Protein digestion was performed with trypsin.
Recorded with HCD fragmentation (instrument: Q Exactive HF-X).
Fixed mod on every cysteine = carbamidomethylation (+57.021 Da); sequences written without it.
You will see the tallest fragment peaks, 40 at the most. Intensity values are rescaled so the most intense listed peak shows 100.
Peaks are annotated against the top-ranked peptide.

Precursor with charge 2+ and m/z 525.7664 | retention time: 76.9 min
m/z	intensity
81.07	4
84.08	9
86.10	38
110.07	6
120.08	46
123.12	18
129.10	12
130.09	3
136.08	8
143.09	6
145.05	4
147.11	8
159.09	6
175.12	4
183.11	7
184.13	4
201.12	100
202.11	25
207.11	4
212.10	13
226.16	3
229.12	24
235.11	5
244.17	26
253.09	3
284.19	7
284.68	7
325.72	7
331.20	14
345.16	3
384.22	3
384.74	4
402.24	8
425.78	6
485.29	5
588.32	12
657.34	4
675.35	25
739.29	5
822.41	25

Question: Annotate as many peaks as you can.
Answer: 147.11 y1 +K, 244.17 y2 +P, 331.20 y3 +S, 402.24 y4 +A, 588.32 y5 +W, 675.35 y6 +S, 822.41 y7 +F, 229.12 b2 +DL, 129.10 y1-18, 130.09 y1-17, 226.16 y2-18, 384.22 y4-18, 657.34 y6-18, 201.12 a2, 207.11 internal-FS-28, 235.11 internal-FS, 345.16 internal-SWA, 84.08 immonium K-17, 86.10 immonium L/I, 120.08 immonium F, 159.09 immonium W

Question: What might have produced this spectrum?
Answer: {"DLFSWASPK": "99%"}

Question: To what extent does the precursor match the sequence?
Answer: The calculated value is m/z 525.7664, and the resulting error is 0.0 ppm.

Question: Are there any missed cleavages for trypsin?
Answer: There are none.

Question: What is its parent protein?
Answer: Eukaryotic translation initiation factor 3 subunit L (eIF3l, D7FZE6), residues 380 to 388.

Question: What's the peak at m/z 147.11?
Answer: m/z 147.11 corresponds to y1, i.e. the last residue (K), charge 1+.